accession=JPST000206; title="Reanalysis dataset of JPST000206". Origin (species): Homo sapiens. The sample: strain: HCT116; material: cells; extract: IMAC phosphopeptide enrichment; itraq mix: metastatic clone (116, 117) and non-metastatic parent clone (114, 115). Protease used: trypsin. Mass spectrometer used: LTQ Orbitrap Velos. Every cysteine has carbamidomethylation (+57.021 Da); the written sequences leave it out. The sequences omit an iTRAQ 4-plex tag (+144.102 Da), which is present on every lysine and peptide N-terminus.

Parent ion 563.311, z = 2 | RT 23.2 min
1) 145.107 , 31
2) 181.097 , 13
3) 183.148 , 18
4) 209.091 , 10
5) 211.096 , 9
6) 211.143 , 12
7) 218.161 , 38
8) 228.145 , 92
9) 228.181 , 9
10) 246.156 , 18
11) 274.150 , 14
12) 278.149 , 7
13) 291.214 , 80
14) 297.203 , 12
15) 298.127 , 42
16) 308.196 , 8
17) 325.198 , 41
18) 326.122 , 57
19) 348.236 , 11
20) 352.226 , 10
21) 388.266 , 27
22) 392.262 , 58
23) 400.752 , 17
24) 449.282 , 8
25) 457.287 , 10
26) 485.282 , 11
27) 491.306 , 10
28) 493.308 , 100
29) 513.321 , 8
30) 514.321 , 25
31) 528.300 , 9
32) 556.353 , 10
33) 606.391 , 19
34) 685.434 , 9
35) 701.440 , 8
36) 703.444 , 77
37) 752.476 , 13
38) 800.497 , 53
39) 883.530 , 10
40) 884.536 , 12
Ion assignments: y1 +K = 291.214, y2 +T = 392.262, y3 +T = 493.308, y4 +I = 606.391, y5 +P = 703.444, y5^2 = 352.226, y6 +P = 800.497, y6^2 = 400.752, b1 +T(+79.97) = 326.122, y5-18 = 685.434, b2-98 = 325.198, a1 = 298.127, parent-98^2 = 514.321, int(PI-28) = 183.148, int(PI) = 211.143, int(PPI) = 308.196, whole tag = 145.107
Candidate peptides:
1) T(+79.97)PPITTK, probability 0.99
Modifications: phosphorylation on T1
Bond coverage: 6 of 6
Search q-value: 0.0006
Organism: Homo sapiens
Observed mass: 1124.607 Da